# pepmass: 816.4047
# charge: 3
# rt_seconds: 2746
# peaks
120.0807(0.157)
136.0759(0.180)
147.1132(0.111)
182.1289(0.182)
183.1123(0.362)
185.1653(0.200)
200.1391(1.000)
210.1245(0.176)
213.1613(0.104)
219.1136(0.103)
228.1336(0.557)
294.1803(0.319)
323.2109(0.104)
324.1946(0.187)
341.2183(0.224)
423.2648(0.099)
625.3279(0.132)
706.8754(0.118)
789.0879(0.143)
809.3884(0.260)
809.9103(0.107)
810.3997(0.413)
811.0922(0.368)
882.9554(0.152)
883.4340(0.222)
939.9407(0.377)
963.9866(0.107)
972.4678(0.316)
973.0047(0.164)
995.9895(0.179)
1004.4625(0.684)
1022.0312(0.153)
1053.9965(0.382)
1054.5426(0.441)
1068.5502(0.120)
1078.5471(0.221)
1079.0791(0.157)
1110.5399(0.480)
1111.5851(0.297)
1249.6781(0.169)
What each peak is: 200.1391 is a2, 1004.4625 is y17^2, 228.1336 is b2, 1110.5399 is y19^2, 1054.5426 is y9, 810.3997 is p-H2O^3, 1053.9965 is y18^2, 939.9407 is y16^2, 294.1803 is y2, 972.4678 is y17-CH4SO^2, 809.3884 is y14^2, 341.2183 is b3, 1078.5471 is y19-CH4SO^2, 185.1653 is VL-CO internal, 324.1946 is b3-NH3, 210.1245 is b2-H2O, 120.0807 is immonium F, 147.1132 is y1, 213.1613 is VL internal, 323.2109 is b3-H2O
Candidate: QVLVENFSNFTNRM(+15.99)ASGLEFK [90%]
Modified residues: oxidation on M14; Formula: C108H167N29O34S; Error: -1.2 ppm; Intensity explained: 66%; Protein match: Thromboxane-A synthase (TBXAS1, P24557); Location: 98-118; Neutral mass: 2446.192 Da

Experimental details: The sample is from Homo sapiens. Digested with trypsin. The fragments were produced by HCD.